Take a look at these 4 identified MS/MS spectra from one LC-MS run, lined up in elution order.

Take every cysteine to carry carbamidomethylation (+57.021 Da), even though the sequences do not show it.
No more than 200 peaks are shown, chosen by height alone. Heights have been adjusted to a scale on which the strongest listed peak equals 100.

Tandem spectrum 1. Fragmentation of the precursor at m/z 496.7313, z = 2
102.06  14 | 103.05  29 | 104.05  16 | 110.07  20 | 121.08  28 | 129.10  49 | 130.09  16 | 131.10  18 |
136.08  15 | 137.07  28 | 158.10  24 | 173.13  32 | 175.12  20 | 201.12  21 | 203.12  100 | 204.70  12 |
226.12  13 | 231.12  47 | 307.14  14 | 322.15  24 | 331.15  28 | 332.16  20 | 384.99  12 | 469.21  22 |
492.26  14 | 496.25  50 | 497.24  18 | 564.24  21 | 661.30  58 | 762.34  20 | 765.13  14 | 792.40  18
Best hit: MVTPGAECK
Reliability: very high
Close rivals: n/a
Monoisotopic mass: 991.4467 Da; Bonds covered: 4 of 8; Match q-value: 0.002
Interpreted peaks: 102.06 immonium E, 104.05 immonium M, 129.10 y1-H2O, 130.09 y1-NH3, 173.13 int. VT-CO, 201.12 int. VT, 203.12 a2, 226.12 int. PGA, 231.12 b2, 307.14 y2, 322.15 y6-H2O^2, 331.15 y6^2, 332.16 b3, 564.24 y5, 661.30 y6, 762.34 y7

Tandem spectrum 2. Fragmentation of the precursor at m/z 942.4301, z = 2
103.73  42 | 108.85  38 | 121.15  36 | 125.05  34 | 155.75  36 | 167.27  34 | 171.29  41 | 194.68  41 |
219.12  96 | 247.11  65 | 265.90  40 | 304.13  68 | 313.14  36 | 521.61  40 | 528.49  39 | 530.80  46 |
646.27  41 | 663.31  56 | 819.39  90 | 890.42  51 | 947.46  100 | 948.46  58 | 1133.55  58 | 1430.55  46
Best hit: M(+15.99)VGESTESVGAGVGGGSSGNK at M+1
Reliability: high
Close rivals: n/a
Monoisotopic mass: 1881.8374 Da; Bonds covered: 7 of 20; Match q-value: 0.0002
Interpreted peaks: 219.12 a2, 247.11 b2, 304.13 b3, 646.27 y8-NH3, 663.31 y8, 819.39 y10, 890.42 y11, 947.46 y12, 948.46 y12 iso1, 1133.55 y14

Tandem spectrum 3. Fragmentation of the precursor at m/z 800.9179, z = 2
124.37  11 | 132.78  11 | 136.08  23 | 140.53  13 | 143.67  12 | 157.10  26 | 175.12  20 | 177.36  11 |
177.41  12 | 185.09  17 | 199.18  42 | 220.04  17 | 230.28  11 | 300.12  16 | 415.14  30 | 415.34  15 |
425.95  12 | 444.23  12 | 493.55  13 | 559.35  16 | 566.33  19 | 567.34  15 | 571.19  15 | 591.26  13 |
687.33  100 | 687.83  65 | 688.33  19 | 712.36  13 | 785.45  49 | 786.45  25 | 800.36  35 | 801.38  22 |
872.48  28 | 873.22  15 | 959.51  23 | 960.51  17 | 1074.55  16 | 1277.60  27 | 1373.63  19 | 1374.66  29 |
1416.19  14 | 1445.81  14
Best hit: LIPSDDSSPELSALR at M+1
Reliability: very high
Close rivals: n/a
Monoisotopic mass: 1598.8152 Da; Bonds covered: 7 of 14; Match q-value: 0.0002
Interpreted peaks: 157.10 int. PS-CO, 175.12 y1, 185.09 int. PS, 199.18 a2, 300.12 int. PSD, 415.14 int. PSDD, 559.35 y5, 687.33 y13^2, 687.83 y13^2 iso1, 688.33 y13^2 iso2, 785.45 y7, 786.45 y7 iso1, 872.48 y8, 959.51 y9, 960.51 y9 iso1, 1074.55 y10, 1373.63 y13

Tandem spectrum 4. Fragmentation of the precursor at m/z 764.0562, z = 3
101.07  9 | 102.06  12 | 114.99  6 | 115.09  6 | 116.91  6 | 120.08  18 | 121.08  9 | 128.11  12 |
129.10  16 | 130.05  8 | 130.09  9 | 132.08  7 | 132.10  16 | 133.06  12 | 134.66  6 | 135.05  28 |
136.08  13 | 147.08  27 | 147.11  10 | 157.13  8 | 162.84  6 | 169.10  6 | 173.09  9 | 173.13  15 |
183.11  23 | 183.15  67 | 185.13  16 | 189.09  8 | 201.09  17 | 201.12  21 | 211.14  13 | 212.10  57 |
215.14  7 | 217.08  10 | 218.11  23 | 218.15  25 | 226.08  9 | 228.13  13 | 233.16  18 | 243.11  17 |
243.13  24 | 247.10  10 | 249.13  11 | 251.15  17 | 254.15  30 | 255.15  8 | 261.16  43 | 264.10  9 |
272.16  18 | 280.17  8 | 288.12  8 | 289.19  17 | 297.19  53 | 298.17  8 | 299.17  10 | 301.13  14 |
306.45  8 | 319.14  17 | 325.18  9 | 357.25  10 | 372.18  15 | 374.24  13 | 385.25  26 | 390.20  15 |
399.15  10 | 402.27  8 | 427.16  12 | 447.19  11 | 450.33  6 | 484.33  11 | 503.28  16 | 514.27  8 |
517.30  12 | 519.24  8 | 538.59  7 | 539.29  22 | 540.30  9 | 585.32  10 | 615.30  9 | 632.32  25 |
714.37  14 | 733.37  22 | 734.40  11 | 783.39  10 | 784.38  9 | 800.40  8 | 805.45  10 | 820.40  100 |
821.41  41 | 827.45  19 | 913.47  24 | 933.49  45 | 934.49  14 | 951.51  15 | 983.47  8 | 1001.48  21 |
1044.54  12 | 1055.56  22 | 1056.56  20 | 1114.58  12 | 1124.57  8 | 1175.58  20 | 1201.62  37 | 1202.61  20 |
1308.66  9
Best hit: VTALEAESEALNQLSTDDLAAK at M+1
Reliability: very high
Close rivals: n/a
Monoisotopic mass: 2288.1384 Da; Bonds covered: 16 of 21; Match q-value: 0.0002
Interpreted peaks: 101.07 immonium Q, 102.06 immonium E, 129.10 y1-H2O, 130.09 y1-NH3, 147.11 y1, 173.13 a2, 183.11 b2-H2O, 201.12 b2, 218.15 y2, 254.15 b3-H2O, 255.15 b3-H2O iso1, 272.16 b3, 288.12 int. AES, 289.19 y3, 299.17 int. ALN, 357.25 a4, 385.25 b4, 402.27 y4, 517.30 y5, 585.32 b6, 615.30 y6-NH3, 632.32 y6, 714.37 b7, 733.37 y7, 783.39 b8-H2O, 820.40 y8, 821.41 y8 iso1, 933.49 y9, 983.47 b10-H2O, 1001.48 b10, 1114.58 b11, 1175.58 y11

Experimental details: The sample was taken from Physcomitrium patens. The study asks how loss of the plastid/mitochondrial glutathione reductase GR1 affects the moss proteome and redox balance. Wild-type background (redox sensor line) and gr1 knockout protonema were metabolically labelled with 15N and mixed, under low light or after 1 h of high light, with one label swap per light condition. Experimental condition: material: protonema; treatment: high light; time: 1 h; mixed genotypes: wild type background (plastid roGFP2 sensor line) and gr1 knockout. The sample was digested using trypsin. How were the spectra acquired? On Q Exactive, using HCD.